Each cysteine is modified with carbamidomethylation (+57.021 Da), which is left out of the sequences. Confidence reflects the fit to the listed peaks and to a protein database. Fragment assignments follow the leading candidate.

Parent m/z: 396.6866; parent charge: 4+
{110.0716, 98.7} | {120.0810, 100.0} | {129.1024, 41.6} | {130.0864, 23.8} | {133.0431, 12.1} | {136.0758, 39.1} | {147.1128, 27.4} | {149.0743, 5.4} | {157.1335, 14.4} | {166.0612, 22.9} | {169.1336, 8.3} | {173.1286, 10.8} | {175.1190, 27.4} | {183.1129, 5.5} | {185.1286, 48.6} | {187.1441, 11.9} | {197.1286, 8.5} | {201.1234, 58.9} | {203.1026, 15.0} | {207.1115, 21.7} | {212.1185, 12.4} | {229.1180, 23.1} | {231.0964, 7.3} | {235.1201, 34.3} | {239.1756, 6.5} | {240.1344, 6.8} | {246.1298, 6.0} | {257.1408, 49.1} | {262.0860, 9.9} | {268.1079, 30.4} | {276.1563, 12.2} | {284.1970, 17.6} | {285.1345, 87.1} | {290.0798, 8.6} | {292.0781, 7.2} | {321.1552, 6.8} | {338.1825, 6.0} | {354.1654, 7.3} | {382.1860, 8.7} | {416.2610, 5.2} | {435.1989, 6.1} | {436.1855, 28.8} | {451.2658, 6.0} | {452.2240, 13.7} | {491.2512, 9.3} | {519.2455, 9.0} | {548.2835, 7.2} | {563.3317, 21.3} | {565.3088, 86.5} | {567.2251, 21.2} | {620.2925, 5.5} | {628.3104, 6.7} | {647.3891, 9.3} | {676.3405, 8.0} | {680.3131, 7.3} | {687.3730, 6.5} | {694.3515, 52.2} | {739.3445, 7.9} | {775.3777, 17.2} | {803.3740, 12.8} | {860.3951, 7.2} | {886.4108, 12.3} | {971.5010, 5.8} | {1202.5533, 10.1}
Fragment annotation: 110.0716 -> imm(H); 120.0810 -> imm(F); 129.1024 -> y1-H2O; 130.0864 -> y1-NH3; 133.0431 -> imm(C(cam)); 147.1128 -> y1; 257.1408 -> a2; 276.1563 -> y2; 285.1345 -> b2; 382.1860 -> b3; 436.1855 -> y3; 491.2512 -> a4; 519.2455 -> b4; 567.2251 -> y4; 620.2925 -> int PHFHT; 680.3131 -> y5; 775.3777 -> a6; 803.3740 -> b6; 886.4108 -> b7-H2O; 1202.5533 -> y9
Top candidate: FHPHFHTLMCEK
Probability: 99%
Close rivals: none
PTMs: only the fixed ones
Precursor error: -0.0 ppm
Matched intensity: 45%
Bonds covered: 9 of 11
Order not shown by the fragments: F1-H2, F5-H6

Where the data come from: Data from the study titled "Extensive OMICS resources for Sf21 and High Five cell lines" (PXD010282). Species listed for the study: Spodoptera frugiperda and Trichoplusia ni. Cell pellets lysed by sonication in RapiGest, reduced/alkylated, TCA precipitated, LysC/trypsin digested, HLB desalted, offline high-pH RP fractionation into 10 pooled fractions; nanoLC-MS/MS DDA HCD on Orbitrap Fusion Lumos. Sample details: strain: Sf21; material: cells; extract: tryptic peptides, high pH reversed-phase prefractionated; method: MaxQuant Andromeda peak list, HCD FTMS. Enzymatic digestion was performed using trypsin. The software merged each recognised isotope cluster into one peak at charge 1.